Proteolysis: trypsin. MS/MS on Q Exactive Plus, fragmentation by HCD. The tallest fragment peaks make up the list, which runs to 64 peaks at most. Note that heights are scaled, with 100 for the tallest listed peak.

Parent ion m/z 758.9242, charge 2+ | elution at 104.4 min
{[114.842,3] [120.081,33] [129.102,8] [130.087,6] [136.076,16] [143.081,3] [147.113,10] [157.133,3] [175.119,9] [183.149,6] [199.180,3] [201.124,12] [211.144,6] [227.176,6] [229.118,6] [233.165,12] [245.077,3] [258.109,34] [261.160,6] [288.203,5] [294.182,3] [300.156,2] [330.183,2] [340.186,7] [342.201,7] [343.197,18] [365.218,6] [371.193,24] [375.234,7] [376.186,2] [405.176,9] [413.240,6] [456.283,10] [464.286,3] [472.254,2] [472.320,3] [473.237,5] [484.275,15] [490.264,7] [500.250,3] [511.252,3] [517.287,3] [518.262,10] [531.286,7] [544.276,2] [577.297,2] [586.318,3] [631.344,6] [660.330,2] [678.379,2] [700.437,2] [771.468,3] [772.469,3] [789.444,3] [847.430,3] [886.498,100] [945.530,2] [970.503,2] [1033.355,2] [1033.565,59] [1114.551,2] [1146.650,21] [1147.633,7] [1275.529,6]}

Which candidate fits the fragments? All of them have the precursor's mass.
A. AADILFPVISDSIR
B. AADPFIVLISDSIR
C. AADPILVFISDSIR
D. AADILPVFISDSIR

Option A: AADILFPVISDSIR. A count of matched b and y ions gives 15 for A, 7 for B, 7 for C and 12 for D.

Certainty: 99%
Fragment assignments: 175.12 y1; 288.20 y2; 375.23 y3; 490.26 y4; 577.30 y5; 789.44 y7; 886.50 y8; 1033.57 y9; 517.29 y9^2; 1146.65 y10; 143.08 b2; 258.11 b3; 371.19 b4; 484.28 b5; 631.34 b6; 472.25 y4-H2O; 473.24 y4-NH3; 343.20 a4; 456.28 a5; 199.18 internal-IL-CO; 201.12 internal-IS; 227.18 internal-IL; 229.12 internal-DI; 233.17 internal-LF-CO; 261.16 internal-LF; 300.16 internal-ADI; 342.20 internal-DIL; 413.24 internal-ADIL; 120.08 imm. F